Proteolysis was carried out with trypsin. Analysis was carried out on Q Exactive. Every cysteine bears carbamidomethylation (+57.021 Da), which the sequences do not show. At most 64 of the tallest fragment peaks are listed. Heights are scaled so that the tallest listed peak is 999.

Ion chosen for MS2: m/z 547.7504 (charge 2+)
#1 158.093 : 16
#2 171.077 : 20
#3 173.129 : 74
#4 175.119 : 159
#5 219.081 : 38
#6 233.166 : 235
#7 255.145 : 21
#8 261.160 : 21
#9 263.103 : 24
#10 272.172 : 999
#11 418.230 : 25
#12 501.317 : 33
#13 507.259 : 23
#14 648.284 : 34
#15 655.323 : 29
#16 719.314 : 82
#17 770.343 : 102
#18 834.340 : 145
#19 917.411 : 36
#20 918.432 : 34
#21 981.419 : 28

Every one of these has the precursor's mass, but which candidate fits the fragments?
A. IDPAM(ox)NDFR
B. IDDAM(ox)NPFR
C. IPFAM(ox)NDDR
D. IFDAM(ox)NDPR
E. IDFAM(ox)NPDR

D, namely IFDAM(ox)NDPR. b and y ions with a match: 2 for A, 2 for B, 2 for C, 7 for D and 4 for E.

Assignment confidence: confident, 99%
Fragment assignments: 158.093: y1-NH3; 175.119: y1; 219.081: int(AM(ox)); 233.166: a2; 255.145: y2-NH3; 261.160: b2; 263.103: int(FD); 272.172: y2; 648.284: y5; 719.314: y6; 770.343: y7-CH4SO; 834.340: y7; 917.411: y8-CH4SO; 981.419: y8